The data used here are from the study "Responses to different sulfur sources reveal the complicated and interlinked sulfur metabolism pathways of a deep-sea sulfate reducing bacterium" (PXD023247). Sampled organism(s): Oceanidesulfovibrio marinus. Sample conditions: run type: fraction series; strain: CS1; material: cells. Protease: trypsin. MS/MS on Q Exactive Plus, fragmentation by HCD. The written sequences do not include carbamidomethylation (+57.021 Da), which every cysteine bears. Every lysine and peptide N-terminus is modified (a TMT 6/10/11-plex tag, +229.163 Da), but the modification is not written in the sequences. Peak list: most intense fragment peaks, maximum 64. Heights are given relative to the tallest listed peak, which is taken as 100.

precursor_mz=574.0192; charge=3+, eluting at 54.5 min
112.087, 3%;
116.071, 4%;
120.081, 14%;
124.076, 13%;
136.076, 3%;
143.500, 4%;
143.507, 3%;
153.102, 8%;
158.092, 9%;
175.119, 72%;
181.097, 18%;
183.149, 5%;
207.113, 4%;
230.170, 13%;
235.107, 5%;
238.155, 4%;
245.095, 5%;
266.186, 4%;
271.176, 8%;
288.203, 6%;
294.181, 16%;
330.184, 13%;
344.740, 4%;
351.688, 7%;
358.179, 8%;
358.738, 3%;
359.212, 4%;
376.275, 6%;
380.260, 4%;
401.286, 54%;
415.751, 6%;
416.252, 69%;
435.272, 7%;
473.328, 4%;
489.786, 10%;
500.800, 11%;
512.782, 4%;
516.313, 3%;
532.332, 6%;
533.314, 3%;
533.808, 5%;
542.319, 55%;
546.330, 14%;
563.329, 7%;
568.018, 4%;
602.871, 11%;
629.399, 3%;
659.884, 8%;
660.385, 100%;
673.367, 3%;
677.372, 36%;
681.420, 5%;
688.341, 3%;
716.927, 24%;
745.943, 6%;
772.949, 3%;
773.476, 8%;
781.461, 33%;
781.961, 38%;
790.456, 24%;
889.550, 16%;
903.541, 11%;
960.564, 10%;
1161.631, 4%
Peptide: EKDFLLDLLR - firm, 99%
Calculated monoisotopic mass: 1719.0337 Da
Mass error: +1.2 ppm
Intensity explained: 51%
Bonds covered: 9 of 9
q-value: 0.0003
Precursor neutral mass: 1719.036 Da
Order taken from the database: none
Fragment assignments: 112.09: imm(R-NH3), 120.08: imm(F), 158.09: y1-NH3, 175.12: y1, 230.17: intact tag, 271.18: y2-NH3, 288.20: y2, 358.74: b2 2+, 359.21: b1, 401.29: y3, 416.25: b3 2+, 489.79: b4 2+, 516.31: y4, 546.33: b5 2+, 568.02: parent-H2O 3+, 602.87: b6 2+, 629.40: y5, 660.39: b7 2+, 681.42: y9 2+, 716.93: b8 2+, 889.55: y7